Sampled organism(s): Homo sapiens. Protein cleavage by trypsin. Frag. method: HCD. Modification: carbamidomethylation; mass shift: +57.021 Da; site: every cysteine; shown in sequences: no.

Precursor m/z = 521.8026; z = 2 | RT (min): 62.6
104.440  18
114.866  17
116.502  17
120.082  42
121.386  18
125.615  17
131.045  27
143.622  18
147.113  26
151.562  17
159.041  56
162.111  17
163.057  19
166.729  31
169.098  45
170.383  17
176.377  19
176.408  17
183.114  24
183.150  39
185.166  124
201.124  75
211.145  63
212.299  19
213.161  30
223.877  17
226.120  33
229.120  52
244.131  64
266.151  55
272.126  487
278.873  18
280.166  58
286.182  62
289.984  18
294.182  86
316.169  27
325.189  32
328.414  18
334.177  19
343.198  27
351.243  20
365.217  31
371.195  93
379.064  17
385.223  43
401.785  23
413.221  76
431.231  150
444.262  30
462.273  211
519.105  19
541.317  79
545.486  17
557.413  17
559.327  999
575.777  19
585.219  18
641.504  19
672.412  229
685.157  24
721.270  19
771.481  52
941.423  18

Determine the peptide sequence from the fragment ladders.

Precursor: m/z 521.8026; charge: 2+; neutral mass: 1041.591 Da.

y series, read from the C-terminus, starting from water plus a proton (19.018):
y1 147.113: +128.095 = K
y2 294.182: +147.069 = F
y3 365.217: +71.035 = A
y4 462.273: +97.056 = P
y5 559.327: +97.054 = P
y6 672.412: +113.085 = L/I
y7 771.481: +99.069 = V
Delta mass, final y ion to intact peptide (MH+): 271.12 = maybe D + R; order not shown

b series, read from the N-terminus, beginning at a proton (1.007):
b1 159.041: +158.034 = D with the terminal +43.01
b2 272.126: +113.085 = L/I
b3 371.195: +99.069 = V

The assignment is [Carbamyl]-DLVIPPAFK, and calculation gives its mass as 1041.586 Da. The ladders do not distinguish L from I.

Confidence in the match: 0.99
Ion assignments: [(559.33, "y5"), (272.13, "b2"), (672.41, "y6"), (462.27, "y4"), (185.17, "LV-CO internal"), (371.20, "b3"), (294.18, "y2"), (413.22, "PPAF internal"), (244.13, "a2"), (211.15, "IP internal"), (280.17, "y5^2+"), (159.04, "b1"), (266.15, "PPA internal"), (771.48, "y7"), (169.10, "PA internal"), (120.08, "immonium F"), (183.15, "IP-CO internal"), (365.22, "y3"), (213.16, "LV internal"), (444.26, "y4-H2O"), (131.05, "a1"), (316.17, "PAF internal"), (343.20, "a3"), (147.11, "y1")]